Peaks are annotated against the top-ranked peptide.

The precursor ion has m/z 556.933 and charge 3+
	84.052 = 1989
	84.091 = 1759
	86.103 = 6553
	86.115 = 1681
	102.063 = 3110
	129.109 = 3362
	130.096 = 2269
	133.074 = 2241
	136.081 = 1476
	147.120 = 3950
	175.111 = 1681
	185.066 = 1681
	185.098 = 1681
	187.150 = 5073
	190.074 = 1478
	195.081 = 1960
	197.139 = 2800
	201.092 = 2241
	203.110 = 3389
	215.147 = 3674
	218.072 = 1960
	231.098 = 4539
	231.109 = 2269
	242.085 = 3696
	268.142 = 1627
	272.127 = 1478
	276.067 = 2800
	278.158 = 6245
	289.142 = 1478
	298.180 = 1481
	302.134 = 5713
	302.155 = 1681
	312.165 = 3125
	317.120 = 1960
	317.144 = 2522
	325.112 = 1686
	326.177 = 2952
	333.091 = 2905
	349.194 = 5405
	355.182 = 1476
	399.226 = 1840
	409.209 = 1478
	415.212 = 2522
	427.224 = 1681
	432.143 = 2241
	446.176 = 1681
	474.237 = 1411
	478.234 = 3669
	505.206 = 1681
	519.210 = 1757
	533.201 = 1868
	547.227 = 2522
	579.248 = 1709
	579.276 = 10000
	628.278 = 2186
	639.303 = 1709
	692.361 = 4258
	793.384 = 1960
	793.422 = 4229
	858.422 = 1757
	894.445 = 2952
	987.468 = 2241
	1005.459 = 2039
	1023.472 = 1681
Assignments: 278.16 [y2], 349.19 [y3], 478.23 [y4], 579.28 [y5], 692.36 [y6], 793.42 [y7], 894.45 [y8], 1023.47 [y9], 215.15 [b2], 547.23 [b5], 231.11 [y4-NH3 2+], 1005.46 [y9-H2O], 312.17 [b3-H2O], 628.28 [b6-H2O], 187.15 [a2], 302.13 [TEA internal], 333.09 [DC(+57.02)G internal], 446.18 [C(+57.02)GVE internal]
Candidate: LTDC(+57.02)GVETTLTEAMK
Confidence: almost certain, 98%
Runners-up: none found
Modifications: carbamidomethylation on C4
Monoisotopic mass: 1667.7746 Da
Bonds covered: 10 of 14
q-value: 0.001
Residues whose order the peaks leave open: L1-T2, D3-G5, M14-K15

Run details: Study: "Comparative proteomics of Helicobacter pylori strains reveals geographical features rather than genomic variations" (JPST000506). Conditions of this sample: organism: Helicobacter pylori. Digestion enzyme: trypsin.